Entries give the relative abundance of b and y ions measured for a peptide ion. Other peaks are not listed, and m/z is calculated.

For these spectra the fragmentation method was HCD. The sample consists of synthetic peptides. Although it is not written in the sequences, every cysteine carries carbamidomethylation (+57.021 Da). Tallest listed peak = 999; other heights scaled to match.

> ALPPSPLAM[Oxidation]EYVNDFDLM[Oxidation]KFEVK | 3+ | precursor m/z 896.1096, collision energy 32
147.113 683 y1
185.128 289 b2
246.181 999 y2
282.181 158 b3
375.224 131 y3
455.757 289 y7^2
466.266 79 b5
513.270 131 y8^2
522.292 526 y4
563.319 500 b6
586.805 500 y9^2
644.318 131 y10^2
650.387 316 y5
701.340 394 y11^2
750.874 131 y12^2
797.423 237 y6
832.405 131 y13^2
910.507 316 y7
1005.963 158 y16^2
1025.534 552 y8
1111.031 368 y18^2
1154.547 210 y19^2
1156.552 105 b20^2
1172.602 368 y9
1203.074 316 y20^2
1251.600 210 y21^2
1287.629 316 y10
1401.672 526 y11
1500.740 105 y12

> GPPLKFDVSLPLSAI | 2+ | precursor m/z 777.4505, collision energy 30
132.102 100 y1
155.081 100 b2
203.139 100 y2
252.134 70 b3
290.171 130 y3
365.218 90 b4
493.313 60 b5
500.308 739 y5
527.800 20 b10^2
576.327 90 b11^2
613.392 60 y6
632.869 20 b12^2
640.382 30 b6
755.409 60 b7
854.477 150 b8
941.509 150 b9
1054.593 999 b10
1264.730 150 b12
1351.762 30 b13
1399.820 40 y13

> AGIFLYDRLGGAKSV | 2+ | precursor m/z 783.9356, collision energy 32
118.086 30 y1
129.066 30 b2
205.118 190 y2
242.150 979 b3
316.192 10 y7^2
333.213 270 y3
389.218 500 b4
394.243 10 y8^2
404.250 50 y4
461.272 50 y5
502.302 140 b5
518.293 90 y6
533.288 30 y10^2
582.314 10 b11^2
589.830 100 y11^2
631.377 60 y7
663.364 400 y12^2
665.366 30 b6
681.880 40 b13^2
719.906 80 y13^2
725.396 599 b14^2
748.417 80 y14^2
780.393 30 b7
787.478 250 y8
902.505 350 y9
936.494 150 b8
1049.578 100 b9
1065.569 999 y10
1106.599 150 b10
1163.621 150 b11
1178.653 659 y11
1234.658 380 b12
1325.721 440 y12
1362.753 110 b13
1438.805 10 y13

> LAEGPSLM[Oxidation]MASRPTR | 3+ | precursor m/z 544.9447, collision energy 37
175.119 341 y1
185.128 999 b2
314.171 97 b3
344.198 49 y6^2
371.193 49 b4
373.219 341 y3
409.719 97 y7^2
483.236 341 y8^2
539.778 219 y9^2
583.294 463 y10^2
631.821 487 y11^2
660.332 682 y12^2
687.390 24 y6
724.853 463 y13^2
760.371 439 y14^2

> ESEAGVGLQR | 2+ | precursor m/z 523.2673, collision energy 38
175.119 200 y1
217.082 120 b2
286.679 10 y5^2
303.178 120 y2
346.124 40 b3
416.262 80 y3
473.283 999 y4
572.352 220 y5
629.373 909 y6
700.410 559 y7
829.453 170 y8
916.485 40 y9

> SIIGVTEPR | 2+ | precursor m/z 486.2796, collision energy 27
175.119 10 y1
201.123 410 b2
272.172 140 y2
301.169 30 y5^2
314.207 60 b3
371.229 70 b4
386.222 220 y7^2
401.214 50 y3
470.297 10 b5
502.262 360 y4
601.330 180 y5
658.352 999 y6
771.436 699 y7

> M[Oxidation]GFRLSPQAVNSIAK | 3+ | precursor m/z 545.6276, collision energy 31
147.113 703 y1
205.064 82 b2
218.150 275 y2
254.620 41 b4^2
311.163 71 b5^2
316.192 92 y6^2
331.234 41 y3
354.679 275 b6^2
403.205 214 b7^2
418.266 143 y4
464.267 571 y9^2
467.234 316 b8^2
502.753 224 b9^2
508.234 41 b4
532.309 530 y5
621.318 143 b5
631.377 612 y6
642.375 61 y12^2
702.414 979 y7
708.350 999 b6
709.366 306 b13^2
715.909 143 y13^2
744.420 285 y14^2
830.473 285 y8
927.526 184 y9
933.461 82 b8
1004.498 92 b9

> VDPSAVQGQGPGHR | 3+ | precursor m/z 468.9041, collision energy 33
175.119 599 y1
215.103 440 b2
233.630 240 y4^2
262.140 260 y5^2
312.178 100 y2
369.199 160 y3
418.710 160 y8^2
466.252 460 y4
468.244 320 y9^2
503.762 200 y10^2
523.274 759 y5
547.279 280 y11^2
595.805 999 y12^2
651.332 130 y6
653.318 70 y13^2
708.354 779 y7
836.412 519 y8
935.481 180 y9
1006.518 100 y10
1093.550 80 y11

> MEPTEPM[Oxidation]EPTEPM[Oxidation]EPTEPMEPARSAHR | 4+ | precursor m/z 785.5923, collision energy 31
175.119 200 y1
261.090 230 b2
358.143 180 b3
397.723 90 y7^2
459.191 30 b4
493.577 90 y13^3
576.291 280 y10^2
588.233 260 b5
617.954 539 y16^3
640.812 50 y11^2
685.286 100 b6
691.336 100 y12^2
727.002 180 y19^3
739.862 999 y13^2
794.438 30 y7
804.383 270 y14^2
832.322 30 b7
851.379 140 y22^3
877.901 140 y15^2
926.427 789 y16^2
961.364 160 b8
990.949 60 y17^2
1041.473 30 y18^2
1089.999 110 y19^2
1154.520 30 y20^2
1288.507 120 b11

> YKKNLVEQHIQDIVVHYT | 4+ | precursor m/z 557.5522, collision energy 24
120.066 937 y1
283.129 500 y2
292.166 125 b2
309.666 62 y5^2
324.197 125 b5^2
373.732 562 b6^2
418.572 250 b10^3
420.188 187 y3
438.253 62 b7^2
461.258 375 b11^3
487.751 62 y8^2
499.600 562 b12^3
519.256 187 y4
537.295 250 b13^3
544.293 187 y9^2
570.318 125 b14^3
570.812 687 b9^2
618.325 437 y5
627.354 375 b10^2
646.014 312 y16^3
649.027 624 b16^3
676.852 125 y11^2
688.713 125 y17^3
691.383 187 b11^2
703.381 125 b17^3
731.409 125 y6
741.373 999 y12^2
748.896 624 b12^2
790.907 187 y13^2
805.438 312 b13^2
846.436 250 y7
854.973 187 b14^2
904.507 375 b15^2
974.494 125 y8